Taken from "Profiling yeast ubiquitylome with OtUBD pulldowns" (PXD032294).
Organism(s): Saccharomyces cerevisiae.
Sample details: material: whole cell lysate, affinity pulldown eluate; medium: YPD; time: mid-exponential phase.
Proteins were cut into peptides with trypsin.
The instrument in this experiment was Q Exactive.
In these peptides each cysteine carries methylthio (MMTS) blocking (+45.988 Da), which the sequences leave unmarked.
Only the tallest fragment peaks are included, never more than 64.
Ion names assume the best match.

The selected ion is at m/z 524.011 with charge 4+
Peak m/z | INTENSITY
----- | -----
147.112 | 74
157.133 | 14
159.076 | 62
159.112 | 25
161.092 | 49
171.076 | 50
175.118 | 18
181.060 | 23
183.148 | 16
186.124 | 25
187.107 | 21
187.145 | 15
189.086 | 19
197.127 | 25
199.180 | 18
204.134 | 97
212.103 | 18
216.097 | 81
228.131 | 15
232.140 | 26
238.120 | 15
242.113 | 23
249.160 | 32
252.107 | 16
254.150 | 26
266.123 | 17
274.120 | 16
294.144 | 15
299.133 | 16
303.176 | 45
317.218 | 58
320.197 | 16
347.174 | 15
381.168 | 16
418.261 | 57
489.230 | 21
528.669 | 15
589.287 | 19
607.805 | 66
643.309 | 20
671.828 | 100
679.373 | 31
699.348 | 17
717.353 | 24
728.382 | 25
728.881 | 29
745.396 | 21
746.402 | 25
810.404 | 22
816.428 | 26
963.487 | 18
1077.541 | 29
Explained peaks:
  147.112 y1
  204.134 y2
  317.218 y3
  159.112 y3^2
  418.261 y4
  679.373 y6
  816.428 y7
  963.487 y8
  1077.541 y9
  607.805 y10^2
  671.828 y12^2
  728.382 y13^2
  159.076 b2
  186.124 y2-H2O
  187.107 y2-NH3
  242.113 b3-H2O
  161.092 int ST-CO
  171.076 int ST-H2O
  189.086 int ST
  216.097 int SQ
  252.107 int HN
  266.123 int GAH
  728.881 y13^2+i
Leading candidate: ASTSQYLGAHNFHNFTLGK - very strong, 99%
Elemental formula: C94H137N27O28; Monoisotopic mass: 2092.0126 Da; Share of listed intensity explained: 63%; Backbone bonds with an ion: 12 of 18; Precursor neutral mass: 2092.015 Da; Stretches of unproven order: A1-S2, T3-Y6, G8-A9, N14-F15